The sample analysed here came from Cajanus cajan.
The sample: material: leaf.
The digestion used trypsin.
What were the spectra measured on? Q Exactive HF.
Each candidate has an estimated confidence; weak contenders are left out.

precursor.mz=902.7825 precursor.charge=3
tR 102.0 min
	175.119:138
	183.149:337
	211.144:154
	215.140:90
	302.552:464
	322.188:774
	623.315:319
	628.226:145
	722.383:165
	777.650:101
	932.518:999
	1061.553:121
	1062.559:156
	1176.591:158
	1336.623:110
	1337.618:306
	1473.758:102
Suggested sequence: ESADNELKGILTVC[Carbamidomethyl]DEPLVSVDFR 0.90
Mods: carbamidomethylation on C14 | Elemental formula: C116H188N30O42S | Error: +1.4 ppm | Bond coverage: 7 of 23 | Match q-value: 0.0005 | Observed mass: 2705.326 Da
Peak labels: y(1) = 175.119, int. PL-CO = 183.149, int. PL = 211.144, int. LT = 215.140, y(2) = 322.188, y(5) = 623.315, b(6)-H2O = 628.226, y(6) = 722.383, y(8) = 932.518, y(10) = 1176.591, y(11) = 1336.623